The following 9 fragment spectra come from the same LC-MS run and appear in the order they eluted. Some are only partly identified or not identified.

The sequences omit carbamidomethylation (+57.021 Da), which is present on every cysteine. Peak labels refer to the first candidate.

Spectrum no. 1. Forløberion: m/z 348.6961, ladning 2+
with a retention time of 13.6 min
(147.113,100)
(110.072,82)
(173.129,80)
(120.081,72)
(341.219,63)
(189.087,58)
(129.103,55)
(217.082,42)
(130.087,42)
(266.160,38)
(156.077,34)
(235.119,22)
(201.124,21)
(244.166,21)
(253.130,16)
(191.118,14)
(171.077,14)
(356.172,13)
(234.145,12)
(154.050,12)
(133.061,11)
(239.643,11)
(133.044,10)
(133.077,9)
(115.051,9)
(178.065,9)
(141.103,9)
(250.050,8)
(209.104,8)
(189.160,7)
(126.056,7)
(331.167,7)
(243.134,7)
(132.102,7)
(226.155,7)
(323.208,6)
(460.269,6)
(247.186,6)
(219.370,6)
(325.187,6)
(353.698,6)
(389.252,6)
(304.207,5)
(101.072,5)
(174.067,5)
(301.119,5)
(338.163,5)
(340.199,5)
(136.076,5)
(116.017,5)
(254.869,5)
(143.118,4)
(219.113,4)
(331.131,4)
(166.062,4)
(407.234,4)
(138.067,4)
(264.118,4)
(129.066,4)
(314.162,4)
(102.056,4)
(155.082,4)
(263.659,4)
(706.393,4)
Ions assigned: nothing assigned
Candidates: none found

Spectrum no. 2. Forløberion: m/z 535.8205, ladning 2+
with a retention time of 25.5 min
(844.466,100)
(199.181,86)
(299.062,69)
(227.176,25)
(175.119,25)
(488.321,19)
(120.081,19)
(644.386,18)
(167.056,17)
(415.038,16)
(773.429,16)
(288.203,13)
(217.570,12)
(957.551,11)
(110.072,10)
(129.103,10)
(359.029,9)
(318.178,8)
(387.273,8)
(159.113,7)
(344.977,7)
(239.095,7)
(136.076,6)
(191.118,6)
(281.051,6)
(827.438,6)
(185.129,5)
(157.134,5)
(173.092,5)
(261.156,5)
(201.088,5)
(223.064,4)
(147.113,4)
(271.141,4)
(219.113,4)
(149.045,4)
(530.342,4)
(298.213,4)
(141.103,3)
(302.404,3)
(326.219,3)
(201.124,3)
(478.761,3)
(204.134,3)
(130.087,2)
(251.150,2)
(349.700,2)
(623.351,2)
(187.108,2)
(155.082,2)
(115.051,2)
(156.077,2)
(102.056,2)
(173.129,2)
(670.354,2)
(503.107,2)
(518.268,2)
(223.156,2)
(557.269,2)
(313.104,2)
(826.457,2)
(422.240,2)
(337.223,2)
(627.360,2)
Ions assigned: immonium E 102.056 | IA-CO internal 157.134 | AE-CO internal 173.092 | y1 175.119 | IA internal 185.129 | a2 199.181 | AE internal 201.088 | b2 227.176 | y2 288.203 | b3 298.213 | y3 530.342 | AENK[GG] internal 557.269 | y4-NH3 627.360 | y4 644.386 | y5 773.429 | y6-H2O 826.457 | y6-NH3 827.438 | y6 844.466 | y7 957.551
Candidates:
  IIAENK[GG]IR (99%)
Chemical formula: C46H83N15O14
Precursor mass error: +1.9 ppm
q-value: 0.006

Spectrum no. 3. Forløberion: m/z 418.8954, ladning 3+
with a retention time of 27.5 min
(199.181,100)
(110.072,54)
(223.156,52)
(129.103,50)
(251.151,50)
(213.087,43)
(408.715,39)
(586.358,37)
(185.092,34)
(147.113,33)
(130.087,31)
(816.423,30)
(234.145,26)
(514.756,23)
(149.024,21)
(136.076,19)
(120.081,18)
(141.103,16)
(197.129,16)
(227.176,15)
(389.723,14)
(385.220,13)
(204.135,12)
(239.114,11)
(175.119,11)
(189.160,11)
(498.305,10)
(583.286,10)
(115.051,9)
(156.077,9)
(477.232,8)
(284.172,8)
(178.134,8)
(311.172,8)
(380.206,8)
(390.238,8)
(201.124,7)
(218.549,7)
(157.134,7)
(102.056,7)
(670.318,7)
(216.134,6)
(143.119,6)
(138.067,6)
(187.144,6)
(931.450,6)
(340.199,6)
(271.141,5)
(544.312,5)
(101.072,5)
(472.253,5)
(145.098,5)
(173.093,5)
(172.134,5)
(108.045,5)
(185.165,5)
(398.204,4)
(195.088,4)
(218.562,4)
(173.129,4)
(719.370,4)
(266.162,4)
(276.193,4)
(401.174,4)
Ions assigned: immonium E 102.056 | y1-H2O 129.103 | y1-NH3 130.087 | y1 147.113 | y3-H2O^2 173.093 | a2 199.181 | y2-H2O 216.134 | b2 227.176 | y2 234.145 | y6^2 408.715 | y4 477.232 | y8^2 514.756 | PK[GG]NE internal 583.286 | PK[GG]NES internal 670.318 | y5 719.370 | y6 816.423 | y7 931.450
Candidates:
  LIPDPK[GG]NESK (99%)
Chemical formula: C54H91N15O19
Precursor mass error: +2.2 ppm
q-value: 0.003

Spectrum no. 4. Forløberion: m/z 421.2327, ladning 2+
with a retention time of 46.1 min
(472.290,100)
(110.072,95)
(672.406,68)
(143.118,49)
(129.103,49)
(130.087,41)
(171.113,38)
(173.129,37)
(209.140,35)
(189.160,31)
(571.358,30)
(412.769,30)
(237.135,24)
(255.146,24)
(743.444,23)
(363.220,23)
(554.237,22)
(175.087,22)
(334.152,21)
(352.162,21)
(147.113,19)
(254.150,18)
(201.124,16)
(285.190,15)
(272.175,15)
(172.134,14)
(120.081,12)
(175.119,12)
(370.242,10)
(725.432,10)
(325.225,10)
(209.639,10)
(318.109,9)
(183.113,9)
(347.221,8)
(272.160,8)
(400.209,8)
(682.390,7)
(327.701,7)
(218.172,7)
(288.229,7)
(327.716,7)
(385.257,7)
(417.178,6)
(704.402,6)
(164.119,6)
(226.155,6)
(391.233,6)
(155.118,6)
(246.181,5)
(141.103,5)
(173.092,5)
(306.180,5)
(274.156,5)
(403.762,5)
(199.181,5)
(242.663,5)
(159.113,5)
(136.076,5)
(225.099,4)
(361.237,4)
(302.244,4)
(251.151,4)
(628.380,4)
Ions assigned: nothing assigned
Candidates: no reliable match

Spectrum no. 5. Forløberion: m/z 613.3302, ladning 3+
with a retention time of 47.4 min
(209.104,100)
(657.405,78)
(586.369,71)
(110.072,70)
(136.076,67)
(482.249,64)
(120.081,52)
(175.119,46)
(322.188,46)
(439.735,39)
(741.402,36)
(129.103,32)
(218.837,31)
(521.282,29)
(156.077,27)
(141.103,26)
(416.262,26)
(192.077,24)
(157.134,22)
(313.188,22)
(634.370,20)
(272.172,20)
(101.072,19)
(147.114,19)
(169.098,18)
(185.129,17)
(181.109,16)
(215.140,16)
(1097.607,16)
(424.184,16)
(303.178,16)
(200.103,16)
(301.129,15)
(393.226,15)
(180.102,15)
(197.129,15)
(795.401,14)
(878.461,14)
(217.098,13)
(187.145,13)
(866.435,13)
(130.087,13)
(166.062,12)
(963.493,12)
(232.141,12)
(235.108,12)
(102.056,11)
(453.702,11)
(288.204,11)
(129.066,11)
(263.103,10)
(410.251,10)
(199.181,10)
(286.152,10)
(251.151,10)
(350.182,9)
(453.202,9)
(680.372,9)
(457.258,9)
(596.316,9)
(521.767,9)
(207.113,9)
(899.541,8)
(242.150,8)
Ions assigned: nothing assigned
Candidates: no reliable match

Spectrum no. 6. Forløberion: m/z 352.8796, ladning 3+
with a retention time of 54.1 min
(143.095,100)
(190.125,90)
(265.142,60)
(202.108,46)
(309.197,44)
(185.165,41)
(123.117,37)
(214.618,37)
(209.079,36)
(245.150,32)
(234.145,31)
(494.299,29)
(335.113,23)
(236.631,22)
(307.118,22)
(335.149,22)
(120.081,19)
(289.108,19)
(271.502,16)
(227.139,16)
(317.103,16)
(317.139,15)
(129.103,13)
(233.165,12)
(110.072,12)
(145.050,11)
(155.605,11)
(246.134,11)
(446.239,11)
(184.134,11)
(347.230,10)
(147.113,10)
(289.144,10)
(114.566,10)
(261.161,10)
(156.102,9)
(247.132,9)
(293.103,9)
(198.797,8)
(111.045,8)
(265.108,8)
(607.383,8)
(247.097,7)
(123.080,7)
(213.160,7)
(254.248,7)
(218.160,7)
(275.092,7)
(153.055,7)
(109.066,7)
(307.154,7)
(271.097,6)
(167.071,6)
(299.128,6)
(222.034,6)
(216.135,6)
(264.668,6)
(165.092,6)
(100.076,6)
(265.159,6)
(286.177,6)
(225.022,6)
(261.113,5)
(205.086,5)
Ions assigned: nothing assigned
Candidates: no reliable match

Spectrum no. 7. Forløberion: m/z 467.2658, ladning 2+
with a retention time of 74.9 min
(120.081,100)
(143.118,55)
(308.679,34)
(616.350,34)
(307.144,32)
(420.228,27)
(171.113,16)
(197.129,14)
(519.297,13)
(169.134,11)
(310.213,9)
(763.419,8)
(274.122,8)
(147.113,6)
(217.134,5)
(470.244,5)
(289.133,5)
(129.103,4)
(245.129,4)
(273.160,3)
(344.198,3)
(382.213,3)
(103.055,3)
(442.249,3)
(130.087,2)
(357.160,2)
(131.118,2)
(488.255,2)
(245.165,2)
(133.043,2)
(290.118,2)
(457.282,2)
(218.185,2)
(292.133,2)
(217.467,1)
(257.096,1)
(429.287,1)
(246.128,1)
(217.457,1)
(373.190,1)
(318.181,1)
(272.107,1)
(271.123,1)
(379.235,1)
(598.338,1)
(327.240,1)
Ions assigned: immonium F 120.081 | y1-H2O 129.103 | y1-NH3 130.087 | immonium C(cam) 133.043 | a2 143.118 | y1 147.113 | PV-CO internal 169.134 | b2 171.113 | PV internal 197.129 | FP-CO internal 217.134 | FP internal 245.129 | LC-CO internal 246.128 | LC internal 274.122 | y2-H2O 289.133 | y2-NH3 290.118 | y2 307.144 | y5^2 308.679 | PVL internal 310.213 | b3 318.181 | FPV internal 344.198 | VLC internal 373.190 | y6^2 382.213 | y3 420.228 | IFPV internal 457.282 | PVLC internal 470.244 | y4 519.297 | y5 616.350 | y6 763.419
Candidates:
  GIFPVLCK (90%)
Chemical formula: C44H72N10O10S
Precursor mass error: +1.8 ppm
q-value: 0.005

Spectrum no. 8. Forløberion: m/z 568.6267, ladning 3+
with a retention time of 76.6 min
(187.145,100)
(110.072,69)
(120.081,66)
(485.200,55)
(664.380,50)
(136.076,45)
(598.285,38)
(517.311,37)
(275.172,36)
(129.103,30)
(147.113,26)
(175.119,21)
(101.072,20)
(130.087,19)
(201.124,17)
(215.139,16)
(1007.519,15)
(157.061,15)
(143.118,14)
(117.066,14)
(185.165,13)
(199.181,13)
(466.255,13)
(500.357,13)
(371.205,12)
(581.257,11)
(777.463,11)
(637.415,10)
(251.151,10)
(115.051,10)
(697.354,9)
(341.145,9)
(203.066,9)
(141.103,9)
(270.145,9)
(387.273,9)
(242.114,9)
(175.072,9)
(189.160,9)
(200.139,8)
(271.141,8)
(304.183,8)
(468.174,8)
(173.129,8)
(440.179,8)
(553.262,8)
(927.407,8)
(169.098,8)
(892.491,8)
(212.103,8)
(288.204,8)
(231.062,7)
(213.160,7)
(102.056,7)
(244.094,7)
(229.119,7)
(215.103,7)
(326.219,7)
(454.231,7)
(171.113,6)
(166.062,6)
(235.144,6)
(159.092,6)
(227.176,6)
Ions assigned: nothing assigned
Candidates: unknown

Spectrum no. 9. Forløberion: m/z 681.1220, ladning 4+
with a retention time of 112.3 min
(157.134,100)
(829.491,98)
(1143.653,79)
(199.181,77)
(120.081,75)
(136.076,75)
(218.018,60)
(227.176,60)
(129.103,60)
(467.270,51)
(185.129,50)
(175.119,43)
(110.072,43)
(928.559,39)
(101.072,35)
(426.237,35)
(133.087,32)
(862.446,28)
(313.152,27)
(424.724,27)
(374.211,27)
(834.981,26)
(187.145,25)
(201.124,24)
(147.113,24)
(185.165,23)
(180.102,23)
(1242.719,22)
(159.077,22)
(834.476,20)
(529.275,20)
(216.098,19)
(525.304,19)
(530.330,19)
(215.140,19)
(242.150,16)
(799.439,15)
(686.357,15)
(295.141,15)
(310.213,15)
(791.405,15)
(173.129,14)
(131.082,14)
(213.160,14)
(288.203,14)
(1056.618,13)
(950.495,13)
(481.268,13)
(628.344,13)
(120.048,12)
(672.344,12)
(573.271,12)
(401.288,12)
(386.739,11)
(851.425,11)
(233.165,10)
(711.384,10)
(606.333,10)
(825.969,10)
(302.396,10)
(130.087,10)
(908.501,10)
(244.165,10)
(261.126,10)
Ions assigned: nothing assigned
Candidates: no confident match

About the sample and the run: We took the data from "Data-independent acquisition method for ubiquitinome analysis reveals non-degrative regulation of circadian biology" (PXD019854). Species: Homo sapiens. The study develops a data-independent acquisition workflow for antibody-enriched diGly (ubiquitin remnant) peptides and applies it to TNF signaling and the circadian ubiquitinome in human cell lines. Recorded for this sample: strain: U2OS; material: cells; treatment: MG132 (proteasome inhibitor); dose: 10 µM; time: 4 h; medium: DMEM with 10% fetal bovine serum; extract: diGly (K-ε-GG) antibody enrichment; fraction: pool P2. Digestion was done with trypsin. Which instrument and fragmentation? Q Exactive and HCD.